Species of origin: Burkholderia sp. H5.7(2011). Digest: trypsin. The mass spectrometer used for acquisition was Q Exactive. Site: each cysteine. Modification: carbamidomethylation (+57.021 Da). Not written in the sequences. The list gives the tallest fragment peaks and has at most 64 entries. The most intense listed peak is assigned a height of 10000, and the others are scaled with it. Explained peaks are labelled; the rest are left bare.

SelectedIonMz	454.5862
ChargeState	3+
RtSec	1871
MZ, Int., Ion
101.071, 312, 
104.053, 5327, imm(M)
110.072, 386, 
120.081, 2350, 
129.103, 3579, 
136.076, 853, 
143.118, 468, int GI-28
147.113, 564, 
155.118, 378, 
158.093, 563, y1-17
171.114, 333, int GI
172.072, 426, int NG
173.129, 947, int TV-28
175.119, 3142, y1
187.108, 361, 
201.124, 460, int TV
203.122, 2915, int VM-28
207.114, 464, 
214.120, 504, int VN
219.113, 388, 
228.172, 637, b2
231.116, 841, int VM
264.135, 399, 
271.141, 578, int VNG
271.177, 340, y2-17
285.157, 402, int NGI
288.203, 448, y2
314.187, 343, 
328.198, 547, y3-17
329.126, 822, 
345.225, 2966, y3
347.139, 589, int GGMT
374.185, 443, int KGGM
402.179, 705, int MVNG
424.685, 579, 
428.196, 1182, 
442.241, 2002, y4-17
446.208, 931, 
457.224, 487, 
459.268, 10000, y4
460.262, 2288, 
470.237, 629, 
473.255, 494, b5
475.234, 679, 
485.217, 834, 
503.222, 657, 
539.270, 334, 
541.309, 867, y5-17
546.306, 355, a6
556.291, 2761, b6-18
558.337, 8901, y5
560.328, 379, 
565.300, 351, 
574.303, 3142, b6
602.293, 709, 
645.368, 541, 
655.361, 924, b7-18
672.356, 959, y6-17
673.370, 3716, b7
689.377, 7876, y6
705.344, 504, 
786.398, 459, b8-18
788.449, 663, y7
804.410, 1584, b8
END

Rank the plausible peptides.
VKGGMTVMVNGIR
Est. probability: 95%

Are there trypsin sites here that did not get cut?
The count is 1, after K2.

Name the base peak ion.
mz=459.268; ion=y4; description=the last 4 residues (NGIR), charge 1+

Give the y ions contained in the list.
y1, y2, y3, y4, y5, y6 and y7.